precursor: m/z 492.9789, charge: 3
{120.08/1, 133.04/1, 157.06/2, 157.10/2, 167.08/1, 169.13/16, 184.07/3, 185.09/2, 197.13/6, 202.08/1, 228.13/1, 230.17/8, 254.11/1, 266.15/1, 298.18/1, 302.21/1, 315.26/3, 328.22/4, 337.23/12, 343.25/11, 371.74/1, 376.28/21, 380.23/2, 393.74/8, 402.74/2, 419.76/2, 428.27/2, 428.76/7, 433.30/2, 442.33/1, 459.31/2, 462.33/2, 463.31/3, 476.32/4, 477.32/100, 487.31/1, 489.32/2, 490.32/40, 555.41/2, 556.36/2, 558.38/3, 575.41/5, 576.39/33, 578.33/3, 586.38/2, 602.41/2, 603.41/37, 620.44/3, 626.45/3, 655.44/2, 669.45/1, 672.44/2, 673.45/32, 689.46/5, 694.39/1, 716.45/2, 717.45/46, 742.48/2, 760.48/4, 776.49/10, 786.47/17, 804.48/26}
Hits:
#1 [TMT6plex]-LFLNSPVTK[TMT6plex] (99%)
Chemical formula: C64[13C]8H119N13[15N]2O17; Monoisotopic mass: 1475.9117 Da; Precursor mass error: +2.1 ppm; Share of listed intensity explained: 89%; Measured neutral mass: 1475.915 Da
Fragment ions: 120.08 is Imm-F, 157.10 is int(SP-CO), 167.08 is int(SP-H2O), 169.13 is int(PV-CO), 184.07 is int(NS-H2O), 185.09 is int(SP), 197.13 is int(PV), 202.08 is int(NS), 228.13 is int(LN), 230.17 is cleaved tag, 298.18 is int(PVT), 315.26 is a1, 328.22 is y4-H2O++, 337.23 is y4++, 343.25 is b1, 371.74 is y5-H2O++, 376.28 is y1, 428.76 is y6-H2O++, 459.31 is y2-H2O, 462.33 is a2, 477.32 is y2, 487.31 is prec-NH3+++, 490.32 is b2, 558.38 is y3-H2O, 575.41 is a3, 576.39 is y3, 603.41 is b3, 655.44 is y4-H2O, 673.45 is y4, 689.46 is a4, 717.45 is b4, 760.48 is y5, 776.49 is a5, 786.47 is b5-H2O, 804.48 is b5

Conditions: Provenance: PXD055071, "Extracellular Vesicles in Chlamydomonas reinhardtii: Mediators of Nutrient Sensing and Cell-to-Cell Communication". This sample is of Chlamydomonas reinhardtii origin. Recorded for this sample: material: extracellular vesicles from culture medium. The enzyme used for digestion was trypsin. Instrument: Orbitrap Fusion, HCD.